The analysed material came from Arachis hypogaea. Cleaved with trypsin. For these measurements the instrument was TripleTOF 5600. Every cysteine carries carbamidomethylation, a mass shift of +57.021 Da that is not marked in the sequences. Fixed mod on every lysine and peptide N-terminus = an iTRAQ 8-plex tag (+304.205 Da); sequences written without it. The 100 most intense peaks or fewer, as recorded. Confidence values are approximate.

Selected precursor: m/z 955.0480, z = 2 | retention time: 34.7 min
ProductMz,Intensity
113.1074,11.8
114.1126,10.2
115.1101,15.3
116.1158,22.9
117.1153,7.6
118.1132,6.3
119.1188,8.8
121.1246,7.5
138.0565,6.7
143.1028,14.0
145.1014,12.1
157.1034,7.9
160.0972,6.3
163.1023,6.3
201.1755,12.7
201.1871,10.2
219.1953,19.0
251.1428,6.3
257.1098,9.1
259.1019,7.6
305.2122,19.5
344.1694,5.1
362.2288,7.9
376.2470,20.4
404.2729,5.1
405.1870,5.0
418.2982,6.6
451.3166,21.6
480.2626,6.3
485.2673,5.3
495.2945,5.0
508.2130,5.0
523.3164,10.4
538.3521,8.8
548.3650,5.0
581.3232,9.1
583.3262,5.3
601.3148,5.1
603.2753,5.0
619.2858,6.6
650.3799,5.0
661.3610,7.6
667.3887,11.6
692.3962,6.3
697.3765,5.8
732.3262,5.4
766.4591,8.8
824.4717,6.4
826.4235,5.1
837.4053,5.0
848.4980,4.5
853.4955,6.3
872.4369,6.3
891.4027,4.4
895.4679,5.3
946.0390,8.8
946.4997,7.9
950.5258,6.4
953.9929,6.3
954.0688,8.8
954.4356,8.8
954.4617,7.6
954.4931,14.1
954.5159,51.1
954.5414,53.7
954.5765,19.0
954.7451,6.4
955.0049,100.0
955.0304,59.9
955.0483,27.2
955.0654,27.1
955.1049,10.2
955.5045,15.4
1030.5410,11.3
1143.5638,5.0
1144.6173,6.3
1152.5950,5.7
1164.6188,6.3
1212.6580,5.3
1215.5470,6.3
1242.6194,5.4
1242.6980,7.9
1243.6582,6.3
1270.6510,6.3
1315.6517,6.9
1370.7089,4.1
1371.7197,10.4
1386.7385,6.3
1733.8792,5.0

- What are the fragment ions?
  * 451.3166 = y1 +K
* 538.3521 = y2 +S
* 667.3887 = y3 +E
* 766.4591 = y4 +V
* 1212.6580 = y8
* 1386.7385 = y10 +SS
* 376.2470 = b1 +A
* 523.3164 = b2 +F
* 697.3765 = b4 +SS
* 1371.7197 = b10
* 826.4235 = b5-H2O
* 946.0390 = p-H2O++
* 946.4997 = p-NH3++
* 955.0304 = p++
* 305.2122 = whole tag
* 113.1074 = reporter
* 114.1126 = reporter
* 115.1101 = reporter
* 116.1158 = reporter
* 117.1153 = reporter
* 118.1132 = reporter
* 119.1188 = reporter

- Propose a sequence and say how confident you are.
  AFSSFGEIVESK
Confidence: 99%

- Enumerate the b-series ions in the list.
  b1, b2, b4 and b10.